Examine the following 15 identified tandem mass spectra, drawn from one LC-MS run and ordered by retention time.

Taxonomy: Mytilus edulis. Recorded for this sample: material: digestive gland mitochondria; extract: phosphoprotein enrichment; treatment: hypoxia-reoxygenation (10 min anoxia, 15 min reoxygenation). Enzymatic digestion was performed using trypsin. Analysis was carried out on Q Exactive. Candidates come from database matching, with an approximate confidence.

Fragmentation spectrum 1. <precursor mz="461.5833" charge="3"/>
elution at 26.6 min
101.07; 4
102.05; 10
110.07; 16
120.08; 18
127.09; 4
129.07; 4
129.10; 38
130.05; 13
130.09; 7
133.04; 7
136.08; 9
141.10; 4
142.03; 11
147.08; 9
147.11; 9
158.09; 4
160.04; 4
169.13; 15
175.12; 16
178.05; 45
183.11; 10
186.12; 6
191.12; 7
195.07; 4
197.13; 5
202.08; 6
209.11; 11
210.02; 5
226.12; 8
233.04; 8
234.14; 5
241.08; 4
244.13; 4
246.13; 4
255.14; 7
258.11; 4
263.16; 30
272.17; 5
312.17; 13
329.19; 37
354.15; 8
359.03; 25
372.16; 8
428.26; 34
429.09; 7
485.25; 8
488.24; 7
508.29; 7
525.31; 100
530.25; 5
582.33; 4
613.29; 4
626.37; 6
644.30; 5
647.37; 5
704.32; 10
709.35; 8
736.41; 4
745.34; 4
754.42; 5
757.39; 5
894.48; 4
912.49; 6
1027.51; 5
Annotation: 175.12 y1, 272.17 y2, 329.19 y3, 428.26 y4, 525.31 y5, 263.16 y5^2+, 754.42 y8, 912.49 y10, 1027.51 y11, 757.39 b8, 158.09 y1-NH3, 255.14 y2-NH3, 312.17 y3-NH3, 508.29 y5-NH3, 736.41 y8-H2O, 894.48 y10-H2O, 101.07 internal-GA-CO, 129.07 internal-GA, 169.13 internal-PV-CO, 197.13 internal-PV, 244.13 internal-KD
Suggested sequence: INKDGTGATPVGPR - 99%

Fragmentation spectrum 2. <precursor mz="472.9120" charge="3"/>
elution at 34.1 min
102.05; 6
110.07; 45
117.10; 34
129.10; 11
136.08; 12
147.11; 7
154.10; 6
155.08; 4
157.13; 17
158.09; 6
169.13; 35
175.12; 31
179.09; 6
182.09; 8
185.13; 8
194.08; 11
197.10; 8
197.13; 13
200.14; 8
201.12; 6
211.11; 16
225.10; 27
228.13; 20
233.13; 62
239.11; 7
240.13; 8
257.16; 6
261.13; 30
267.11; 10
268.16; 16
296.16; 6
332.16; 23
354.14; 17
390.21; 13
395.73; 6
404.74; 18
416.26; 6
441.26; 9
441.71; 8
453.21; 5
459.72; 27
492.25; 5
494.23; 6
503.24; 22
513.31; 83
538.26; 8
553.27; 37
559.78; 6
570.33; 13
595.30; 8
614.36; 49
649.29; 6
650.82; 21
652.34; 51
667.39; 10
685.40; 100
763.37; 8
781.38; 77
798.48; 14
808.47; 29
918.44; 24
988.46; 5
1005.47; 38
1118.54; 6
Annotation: 175.12 y1, 390.21 y3, 553.27 y4, 652.34 y5, 781.38 y6, 918.44 y7, 459.72 y7^2+, 1005.47 y8, 503.24 y8^2+, 559.78 y9^2+, 595.30 y10^2+, 228.13 b2, 158.09 y1-NH3, 763.37 y6-H2O, 494.23 y8-H2O^2+, 650.82 y11-NH3^2+, 211.11 b2-NH3, 200.14 a2, 354.14 internal-SHE, 453.21 internal-SHEV, 102.05 imm. E, 110.07 imm. H, 136.08 imm. Y
Suggested sequence: VQAISHEVYSQR - 99%

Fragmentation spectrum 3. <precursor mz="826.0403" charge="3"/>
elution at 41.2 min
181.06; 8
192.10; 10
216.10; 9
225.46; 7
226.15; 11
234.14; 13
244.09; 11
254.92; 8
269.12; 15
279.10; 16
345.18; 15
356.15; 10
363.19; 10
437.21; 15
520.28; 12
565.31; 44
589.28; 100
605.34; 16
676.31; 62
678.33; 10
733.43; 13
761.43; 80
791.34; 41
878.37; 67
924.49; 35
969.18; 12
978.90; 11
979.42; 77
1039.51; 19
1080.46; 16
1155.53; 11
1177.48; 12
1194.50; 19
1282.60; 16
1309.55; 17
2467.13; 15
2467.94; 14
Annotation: 234.14 y2, 363.19 y3, 589.28 y5, 676.31 y6, 791.34 y7, 878.37 y8, 979.42 y9, 1080.46 y10, 1194.50 y11, 226.15 b2, 565.31 b6, 761.43 b8, 924.49 b9, 1039.51 b10, 1282.60 b12, 345.18 y3-H2O, 1177.48 y11-NH3, 733.43 a8, 216.10 internal-NT, 244.09 internal-DQ, 269.12 internal-PGN, 279.10 internal-YD, 356.15 internal-PEE, 437.21 internal-PPGNA
Suggested sequence: KPPGNAPVYDQDNTTSDSPEESK - 99%

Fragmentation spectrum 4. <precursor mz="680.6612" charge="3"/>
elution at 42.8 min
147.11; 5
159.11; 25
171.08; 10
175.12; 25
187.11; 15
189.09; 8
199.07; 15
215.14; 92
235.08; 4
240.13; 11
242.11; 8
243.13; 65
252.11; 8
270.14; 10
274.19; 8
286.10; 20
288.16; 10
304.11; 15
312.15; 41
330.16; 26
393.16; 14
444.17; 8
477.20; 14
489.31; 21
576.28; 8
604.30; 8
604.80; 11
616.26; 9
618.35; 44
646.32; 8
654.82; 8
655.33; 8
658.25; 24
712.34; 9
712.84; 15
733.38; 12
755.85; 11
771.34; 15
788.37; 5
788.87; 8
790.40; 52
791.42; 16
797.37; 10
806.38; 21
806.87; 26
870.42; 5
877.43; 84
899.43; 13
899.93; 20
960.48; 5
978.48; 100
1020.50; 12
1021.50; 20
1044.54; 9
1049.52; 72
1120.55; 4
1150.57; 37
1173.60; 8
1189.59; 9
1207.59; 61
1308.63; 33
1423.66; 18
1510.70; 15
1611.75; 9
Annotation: 175.12 y1, 274.19 y2, 489.31 y4, 618.35 y5, 733.38 y6, 790.40 y7, 877.43 y8, 978.48 y9, 1049.52 y10, 1150.57 y11, 1207.59 y12, 604.30 y12^2+, 1308.63 y13, 654.82 y13^2+, 1423.66 y14, 712.34 y14^2+, 1510.70 y15, 755.85 y15^2+, 1611.75 y16, 806.38 y16^2+, 899.43 y18^2+, 243.13 b2, 330.16 b3, 960.48 y9-H2O, 1189.59 y12-H2O, 646.32 y13-NH3^2+, 797.37 y16-H2O^2+, 312.15 b3-H2O, 215.14 a2, 159.11 internal-SV-CO, 171.08 internal-TS-H2O, 187.11 internal-SV, 189.09 internal-TS, 270.14 internal-SVT-H2O, 286.10 internal-TSD-H2O, 288.16 internal-SVT, 304.11 internal-TSD, 604.80 y12^2+ iso1, 655.33 y13^2+ iso1, 712.84 y14^2+ iso1, 806.87 y16^2+ iso1, 899.93 y18^2+ iso1
Suggested sequence: LESVTSDTGTATSGDESKVR - 99%

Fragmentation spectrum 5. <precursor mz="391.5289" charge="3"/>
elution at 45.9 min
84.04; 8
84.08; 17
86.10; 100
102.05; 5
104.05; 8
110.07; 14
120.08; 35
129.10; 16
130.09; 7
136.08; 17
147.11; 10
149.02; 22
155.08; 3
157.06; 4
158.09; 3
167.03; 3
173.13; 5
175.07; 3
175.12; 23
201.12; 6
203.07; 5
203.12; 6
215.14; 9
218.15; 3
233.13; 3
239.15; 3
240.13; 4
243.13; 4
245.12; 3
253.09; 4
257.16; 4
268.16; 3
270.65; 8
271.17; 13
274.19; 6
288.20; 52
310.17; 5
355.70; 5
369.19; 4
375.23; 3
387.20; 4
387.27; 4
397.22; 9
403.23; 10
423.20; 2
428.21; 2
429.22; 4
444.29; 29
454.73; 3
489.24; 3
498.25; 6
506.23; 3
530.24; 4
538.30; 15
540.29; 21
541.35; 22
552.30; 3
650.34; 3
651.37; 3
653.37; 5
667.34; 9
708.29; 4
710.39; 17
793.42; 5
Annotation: 175.12 y1, 288.20 y2, 403.23 y3, 540.29 y4, 270.65 y4^2+, 653.37 y5, 710.39 y6, 355.70 y6^2+, 429.22 y7^2+, 530.24 y9^2+, 201.12 b2, 158.09 y1-NH3, 271.17 y2-NH3, 793.42 y7-CH4SO, 397.22 y7-CH4SO^2+, 498.25 y9-CH4SO^2+, 173.13 a2, 175.07 internal-SD-CO, 203.07 internal-SD, 253.09 internal-HD, 423.20 internal-GLHD, 86.10 imm. L/I, 104.05 imm. M, 110.07 imm. H
Suggested sequence: ISDM[Oxidation]GLHDLR - 99%

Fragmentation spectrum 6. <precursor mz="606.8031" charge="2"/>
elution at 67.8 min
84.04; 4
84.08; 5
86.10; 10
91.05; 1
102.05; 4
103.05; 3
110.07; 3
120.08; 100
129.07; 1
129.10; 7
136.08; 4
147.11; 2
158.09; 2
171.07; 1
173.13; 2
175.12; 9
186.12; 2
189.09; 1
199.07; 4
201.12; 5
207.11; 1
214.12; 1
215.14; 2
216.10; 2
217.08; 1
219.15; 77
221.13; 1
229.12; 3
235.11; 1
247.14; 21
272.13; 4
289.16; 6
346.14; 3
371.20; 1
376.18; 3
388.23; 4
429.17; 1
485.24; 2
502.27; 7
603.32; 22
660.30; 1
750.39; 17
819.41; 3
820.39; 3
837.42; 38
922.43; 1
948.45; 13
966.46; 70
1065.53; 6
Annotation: 175.12 y1, 289.16 y2, 388.23 y3, 502.27 y4, 603.32 y5, 750.39 y6, 837.42 y7, 966.46 y8, 1065.53 y9, 247.14 b2, 376.18 b3, 158.09 y1-NH3, 272.13 y2-NH3, 371.20 y3-NH3, 485.24 y4-NH3, 819.41 y7-H2O, 820.39 y7-NH3, 948.45 y8-H2O, 219.15 a2, 186.12 internal-NV-CO, 189.09 internal-ES-CO, 199.07 internal-ES-H2O, 201.12 internal-VE-CO, 207.11 internal-SF-CO, 214.12 internal-NV, 216.10 internal-TN, 217.08 internal-ES, 229.12 internal-VE, 235.11 internal-SF, 84.04 imm. E-H2O, 102.05 imm. E, 120.08 imm. F
Suggested sequence: FVESFTNVNR - 99%

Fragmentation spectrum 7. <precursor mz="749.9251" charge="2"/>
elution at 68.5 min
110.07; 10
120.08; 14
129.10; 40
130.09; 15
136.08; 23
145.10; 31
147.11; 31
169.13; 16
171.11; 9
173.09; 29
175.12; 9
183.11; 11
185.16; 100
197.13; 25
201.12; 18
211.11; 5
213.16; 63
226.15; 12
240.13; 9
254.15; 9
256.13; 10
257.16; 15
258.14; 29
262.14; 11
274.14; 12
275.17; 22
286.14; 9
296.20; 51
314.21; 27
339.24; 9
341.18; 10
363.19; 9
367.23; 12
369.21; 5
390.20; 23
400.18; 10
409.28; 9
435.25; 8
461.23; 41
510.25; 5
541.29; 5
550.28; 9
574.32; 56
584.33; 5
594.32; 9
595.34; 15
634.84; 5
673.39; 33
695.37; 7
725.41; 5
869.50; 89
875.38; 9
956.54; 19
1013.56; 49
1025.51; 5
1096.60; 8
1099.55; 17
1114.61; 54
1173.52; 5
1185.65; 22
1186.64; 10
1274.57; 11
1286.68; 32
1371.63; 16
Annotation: 147.11 y1, 275.17 y2, 390.20 y3, 461.23 y4, 574.32 y5, 673.39 y6, 869.50 y8, 435.25 y8^2+, 956.54 y9, 1013.56 y10, 1114.61 y11, 1185.65 y12, 1286.68 y13, 213.16 b2, 314.21 b3, 129.10 y1-H2O, 130.09 y1-NH3, 257.16 y2-H2O, 258.14 y2-NH3, 1096.60 y11-H2O, 584.33 y12-H2O^2+, 634.84 y13-H2O^2+, 296.20 b3-H2O, 367.23 b4-H2O, 185.16 a2, 145.10 internal-TA-CO, 169.13 internal-PV-CO, 173.09 internal-TA, 183.11 internal-VT-H2O, 197.13 internal-PV, 201.12 internal-VT, 256.13 internal-TAT-H2O, 274.14 internal-TAT, 341.18 internal-GSPV, 409.28 internal-PVVL
Suggested sequence: LVTATGSPVVLADQK - 99%
Likely also present: KPTANLDSYFTDK, 2+, precursor 750.37. Ions: 226.15 b2, 262.14 y2, 363.19 y3, 510.25 y4, 875.38 y7, 1371.63 y12

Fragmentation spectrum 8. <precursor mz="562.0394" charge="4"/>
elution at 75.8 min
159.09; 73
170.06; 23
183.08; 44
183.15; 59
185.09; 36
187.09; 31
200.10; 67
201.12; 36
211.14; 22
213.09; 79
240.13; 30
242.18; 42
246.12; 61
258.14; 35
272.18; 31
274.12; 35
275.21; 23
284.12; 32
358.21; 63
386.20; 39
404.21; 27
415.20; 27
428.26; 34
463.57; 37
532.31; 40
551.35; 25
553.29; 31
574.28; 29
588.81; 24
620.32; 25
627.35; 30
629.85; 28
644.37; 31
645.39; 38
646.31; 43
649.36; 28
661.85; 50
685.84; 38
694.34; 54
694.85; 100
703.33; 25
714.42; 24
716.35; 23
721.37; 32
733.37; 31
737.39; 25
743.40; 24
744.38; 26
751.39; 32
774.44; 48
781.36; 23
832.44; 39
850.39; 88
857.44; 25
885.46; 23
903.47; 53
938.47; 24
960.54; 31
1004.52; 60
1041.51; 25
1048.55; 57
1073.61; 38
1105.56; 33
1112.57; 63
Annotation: 404.21 y3, 532.31 y4, 645.39 y5, 774.44 y6, 903.47 y7, 1004.52 y8, 1105.56 y9, 553.29 y9^2+, 588.81 y10^2+, 646.31 y11^2+, 694.85 y12^2+, 463.57 y12^3+, 242.18 b2, 428.26 b3, 743.40 b6, 857.44 b7, 258.14 y2-NH3, 386.20 y3-H2O, 885.46 y7-H2O, 685.84 y12-H2O^2+, 1041.51 b18-NH3^2+, 284.12 internal-PDA, 415.20 internal-WLD, 159.09 imm. W
Suggested sequence: IKWLDSNPDATTEELKEQK - 99%

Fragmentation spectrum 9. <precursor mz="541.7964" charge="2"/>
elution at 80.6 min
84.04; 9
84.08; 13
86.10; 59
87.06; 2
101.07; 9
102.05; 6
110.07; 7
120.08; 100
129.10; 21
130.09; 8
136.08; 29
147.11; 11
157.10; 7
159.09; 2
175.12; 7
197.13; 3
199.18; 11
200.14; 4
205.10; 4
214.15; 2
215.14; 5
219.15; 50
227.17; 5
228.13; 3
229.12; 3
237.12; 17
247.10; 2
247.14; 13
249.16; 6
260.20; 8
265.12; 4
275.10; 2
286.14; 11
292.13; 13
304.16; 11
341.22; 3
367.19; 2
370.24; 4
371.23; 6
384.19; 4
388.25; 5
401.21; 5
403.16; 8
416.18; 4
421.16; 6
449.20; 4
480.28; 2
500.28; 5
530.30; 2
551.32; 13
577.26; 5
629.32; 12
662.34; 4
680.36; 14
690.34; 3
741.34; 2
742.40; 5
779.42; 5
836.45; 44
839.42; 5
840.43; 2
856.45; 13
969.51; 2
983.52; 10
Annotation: 147.11 y1, 260.20 y2, 388.25 y3, 551.32 y4, 680.36 y5, 779.42 y6, 836.45 y7, 983.52 y8, 247.14 b2, 304.16 b3, 129.10 y1-H2O, 130.09 y1-NH3, 370.24 y3-H2O, 371.23 y3-NH3, 662.34 y5-H2O, 219.15 a2, 157.10 internal-GV, 205.10 internal-FG, 229.12 internal-VE, 286.14 internal-GVE, 292.13 internal-YQ, 449.20 internal-GVEY, 84.04 imm. E-H2O, 84.08 imm. K-NH3, 86.10 imm. L/I, 101.07 imm. Q, 102.05 imm. E, 120.08 imm. F, 136.08 imm. Y
Suggested sequence: VFGVEYQIK - 99%
Likely also present: LLNIEVPER, 2+, precursor 541.81. Ions: 175.12 y1, 227.17 b2, 341.22 b3, 401.21 y3, 500.28 y4, 629.32 y5, 856.45 y7

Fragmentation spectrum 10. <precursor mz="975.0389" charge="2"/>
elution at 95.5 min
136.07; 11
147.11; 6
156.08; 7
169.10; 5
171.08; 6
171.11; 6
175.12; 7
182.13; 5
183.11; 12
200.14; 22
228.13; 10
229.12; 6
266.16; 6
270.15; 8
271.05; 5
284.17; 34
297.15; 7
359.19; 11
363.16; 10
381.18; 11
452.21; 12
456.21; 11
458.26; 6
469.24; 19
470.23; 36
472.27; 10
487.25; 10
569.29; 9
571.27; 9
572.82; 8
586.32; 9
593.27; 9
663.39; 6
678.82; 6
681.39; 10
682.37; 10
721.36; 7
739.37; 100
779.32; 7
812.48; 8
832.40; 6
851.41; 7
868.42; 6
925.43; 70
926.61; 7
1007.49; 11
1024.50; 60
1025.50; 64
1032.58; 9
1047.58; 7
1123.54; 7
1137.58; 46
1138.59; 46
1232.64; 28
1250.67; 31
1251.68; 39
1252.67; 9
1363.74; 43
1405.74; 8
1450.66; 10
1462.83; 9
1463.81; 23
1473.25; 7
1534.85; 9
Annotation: 147.11 y1, 284.17 y2, 470.23 y4, 571.27 y5, 739.37 y7, 868.42 y8, 925.43 y9, 1024.50 y10, 1137.58 y11, 569.29 y11^2+, 1250.67 y12, 1363.74 y13, 682.37 y13^2+, 1462.83 y14, 228.13 b2, 487.25 b5, 586.32 b6, 812.48 b8, 266.16 y2-H2O, 721.36 y7-H2O, 1232.64 y12-H2O, 297.15 b3-H2O, 469.24 b5-H2O, 681.39 b7-H2O, 200.14 a2, 169.10 internal-PA, 171.11 internal-AV, 270.15 internal-PAT, 359.19 internal-VSTA, 456.21 internal-PATAD, 593.27 internal-PATADH, 1025.50 y10 iso1, 1138.59 y11 iso1, 1251.68 y12 iso1
Suggested sequence: QVSTAVLLIVGEPATADHK - 95%

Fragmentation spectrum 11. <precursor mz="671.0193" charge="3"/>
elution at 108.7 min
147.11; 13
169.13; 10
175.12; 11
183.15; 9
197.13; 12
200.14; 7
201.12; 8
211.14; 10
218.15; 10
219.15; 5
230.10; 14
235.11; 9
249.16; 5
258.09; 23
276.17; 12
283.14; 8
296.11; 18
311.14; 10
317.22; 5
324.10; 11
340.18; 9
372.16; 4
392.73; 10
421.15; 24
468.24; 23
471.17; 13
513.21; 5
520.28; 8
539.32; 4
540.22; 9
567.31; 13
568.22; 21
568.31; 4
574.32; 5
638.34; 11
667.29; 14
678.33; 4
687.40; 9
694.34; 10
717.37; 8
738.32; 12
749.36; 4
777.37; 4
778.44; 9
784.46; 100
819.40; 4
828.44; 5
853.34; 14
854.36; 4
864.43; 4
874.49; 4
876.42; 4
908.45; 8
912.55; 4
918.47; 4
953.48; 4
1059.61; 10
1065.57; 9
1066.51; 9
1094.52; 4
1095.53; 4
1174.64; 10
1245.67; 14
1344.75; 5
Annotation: 147.11 y1, 218.15 y2, 317.22 y3, 574.32 y5, 687.40 y6, 784.46 y7, 392.73 y7^2+, 912.55 y8, 1059.61 y9, 1174.64 y10, 1245.67 y11, 1344.75 y12, 197.13 b2, 667.29 b5, 200.14 y2-H2O, 201.12 y2-NH3, 169.13 a2, 340.18 internal-PLE, 421.15 internal-PC[Carbamidomethyl]Y, 468.24 internal-PLEQ, 471.17 internal-C[Carbamidomethyl]YF, 567.31 internal-PLEQV, 568.22 internal-PC[Carbamidomethyl]YF, 738.32 internal-PC[Carbamidomethyl]YFVA
Suggested sequence: VPC[Carbamidomethyl]YFVADFKPLEQVAK - 99%

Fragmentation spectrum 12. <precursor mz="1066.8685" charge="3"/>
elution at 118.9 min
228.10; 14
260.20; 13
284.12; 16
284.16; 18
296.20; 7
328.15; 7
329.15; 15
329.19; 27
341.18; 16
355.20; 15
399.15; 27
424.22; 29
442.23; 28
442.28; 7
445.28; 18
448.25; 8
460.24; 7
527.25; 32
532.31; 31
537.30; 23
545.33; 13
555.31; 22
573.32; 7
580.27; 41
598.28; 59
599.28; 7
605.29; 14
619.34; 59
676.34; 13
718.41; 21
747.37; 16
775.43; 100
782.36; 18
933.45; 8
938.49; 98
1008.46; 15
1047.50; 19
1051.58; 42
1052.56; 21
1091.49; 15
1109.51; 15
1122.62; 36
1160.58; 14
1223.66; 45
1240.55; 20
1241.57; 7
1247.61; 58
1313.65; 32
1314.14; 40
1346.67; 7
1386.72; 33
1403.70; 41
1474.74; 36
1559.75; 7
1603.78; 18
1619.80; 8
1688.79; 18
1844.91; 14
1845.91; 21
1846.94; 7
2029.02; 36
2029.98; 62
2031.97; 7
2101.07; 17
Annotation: 260.20 y2, 445.28 y4, 532.31 y5, 619.34 y6, 718.41 y7, 775.43 y8, 938.49 y9, 1051.58 y10, 1122.62 y11, 1223.66 y12, 1386.72 y13, 1844.91 y17, 460.24 b5, 573.32 b6, 284.16 b3-H2O, 355.20 b4-H2O, 442.23 b5-H2O, 555.31 b6-H2O, 545.33 a6, 284.12 internal-PAD, 328.15 internal-PET, 399.15 internal-PADD, 527.25 internal-PADDK, 598.28 internal-PADDKA, 1845.91 y17 iso1
Suggested sequence: LTSASLPADDKAPSPETMYTALYGVSSGQLK - 99%

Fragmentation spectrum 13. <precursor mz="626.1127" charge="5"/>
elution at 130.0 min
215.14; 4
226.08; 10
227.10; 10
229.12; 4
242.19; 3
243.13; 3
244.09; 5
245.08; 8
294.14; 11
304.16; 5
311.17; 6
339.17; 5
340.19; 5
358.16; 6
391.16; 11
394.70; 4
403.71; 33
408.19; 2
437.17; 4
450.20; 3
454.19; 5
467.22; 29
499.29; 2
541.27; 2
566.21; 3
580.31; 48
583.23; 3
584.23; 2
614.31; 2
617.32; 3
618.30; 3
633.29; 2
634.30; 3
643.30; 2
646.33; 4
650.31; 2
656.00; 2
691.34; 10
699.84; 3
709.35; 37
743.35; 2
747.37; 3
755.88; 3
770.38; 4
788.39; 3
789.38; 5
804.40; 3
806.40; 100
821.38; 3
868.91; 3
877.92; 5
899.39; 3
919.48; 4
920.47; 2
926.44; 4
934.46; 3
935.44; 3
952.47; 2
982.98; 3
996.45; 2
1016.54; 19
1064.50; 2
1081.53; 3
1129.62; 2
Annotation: 304.16 y2, 467.22 y3, 580.31 y4, 709.35 y5, 806.40 y6, 403.71 y6^2+, 919.48 y7, 1016.54 y8, 1129.62 y9, 244.09 b2, 450.20 y3-NH3, 691.34 y5-H2O, 788.39 y6-H2O, 789.38 y6-NH3, 394.70 y6-H2O^2+, 226.08 b2-H2O, 339.17 b3-H2O, 454.19 b4-H2O, 583.23 b5-H2O, 952.47 b8-H2O, 541.27 b9-H2O^2+, 215.14 internal-EL-CO, 227.10 internal-PE, 229.12 internal-LD, 242.19 internal-LK, 243.13 internal-EL, 245.08 internal-DE, 340.19 internal-LPE, 358.16 internal-LDE, 499.29 internal-ELKQ
Suggested sequence: ENLDELKQELEM[Oxidation]DEHKIPLPELYER - 90%

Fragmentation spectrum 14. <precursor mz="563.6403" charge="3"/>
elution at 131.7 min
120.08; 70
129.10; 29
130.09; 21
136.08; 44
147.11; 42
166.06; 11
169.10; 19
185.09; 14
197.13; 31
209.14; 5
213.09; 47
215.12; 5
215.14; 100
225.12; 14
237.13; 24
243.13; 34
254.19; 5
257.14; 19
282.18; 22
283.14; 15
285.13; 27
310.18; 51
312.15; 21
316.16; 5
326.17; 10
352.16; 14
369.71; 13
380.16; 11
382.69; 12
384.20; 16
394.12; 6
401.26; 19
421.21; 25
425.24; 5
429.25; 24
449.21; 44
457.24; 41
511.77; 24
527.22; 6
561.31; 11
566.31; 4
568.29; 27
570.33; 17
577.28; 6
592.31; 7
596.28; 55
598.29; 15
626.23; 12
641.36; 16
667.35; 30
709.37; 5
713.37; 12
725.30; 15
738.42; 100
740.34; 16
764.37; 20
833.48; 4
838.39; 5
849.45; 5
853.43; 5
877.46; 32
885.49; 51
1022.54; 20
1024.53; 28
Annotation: 147.11 y1, 310.18 y2, 457.24 y3, 570.33 y4, 641.36 y5, 738.42 y6, 369.71 y6^2+, 885.49 y7, 1022.54 y8, 511.77 y8^2+, 561.31 y9^2+, 667.35 y11^2+, 243.13 b2, 568.29 b5, 129.10 y1-H2O, 130.09 y1-NH3, 225.12 b2-H2O, 215.14 a2, 169.10 internal-PA, 185.09 internal-PD-CO, 209.14 internal-VH-CO, 213.09 internal-PD, 237.13 internal-VH, 257.14 internal-HF-CO, 282.18 internal-PAI, 285.13 internal-HF, 312.15 internal-PDV, 316.16 internal-FPA, 326.17 internal-LPD, 352.16 internal-DVH, 384.20 internal-VHF, 425.24 internal-LPDV, 429.25 internal-FPAI, 449.21 internal-PDVH, 592.31 internal-PAIFY, 596.28 internal-PDVHF, 120.08 imm. F, 136.08 imm. Y
Suggested sequence: ELLPDVHFPAIFYK - 99%

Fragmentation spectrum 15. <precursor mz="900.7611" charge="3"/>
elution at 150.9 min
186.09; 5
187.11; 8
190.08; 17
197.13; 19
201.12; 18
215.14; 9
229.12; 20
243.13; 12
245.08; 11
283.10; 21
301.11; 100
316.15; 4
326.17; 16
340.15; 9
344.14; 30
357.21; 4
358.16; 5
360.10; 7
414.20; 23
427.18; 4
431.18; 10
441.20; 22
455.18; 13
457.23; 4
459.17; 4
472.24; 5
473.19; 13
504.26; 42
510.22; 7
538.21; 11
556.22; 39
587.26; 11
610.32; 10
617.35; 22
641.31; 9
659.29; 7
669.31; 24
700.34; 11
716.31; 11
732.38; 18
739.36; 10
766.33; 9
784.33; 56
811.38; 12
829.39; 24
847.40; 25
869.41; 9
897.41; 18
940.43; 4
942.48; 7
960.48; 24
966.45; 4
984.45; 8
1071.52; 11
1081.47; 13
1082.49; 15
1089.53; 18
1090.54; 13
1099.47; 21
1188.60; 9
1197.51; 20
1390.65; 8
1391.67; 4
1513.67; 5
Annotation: 504.26 y4, 617.35 y5, 732.38 y6, 847.40 y7, 960.48 y8, 1089.53 y9, 1188.60 y10, 1390.65 y12, 301.11 b3, 414.20 b4, 610.32 b6, 739.36 b7, 1082.49 b10, 1197.51 b11, 243.13 y2-H2O, 358.16 y3-H2O, 829.39 y7-H2O, 942.48 y8-H2O, 472.24 y8-NH3^2+, 1071.52 y9-H2O, 283.10 b3-H2O, 186.09 internal-GQ, 197.13 internal-PV, 201.12 internal-LS, 229.12 internal-VE, 245.08 internal-ED, 316.15 internal-DLS, 326.17 internal-PVE, 344.14 internal-VED, 357.21 internal-DLK, 360.10 internal-EDD, 431.18 internal-DLSD, 441.20 internal-PVED, 457.23 internal-DIDL, 459.17 internal-VEDD, 473.19 internal-EDDI, 556.22 internal-PVEDD, 669.31 internal-PVEDDI
Suggested sequence: DGQLPVEDDIDLSDVELDDLKDEL - 99%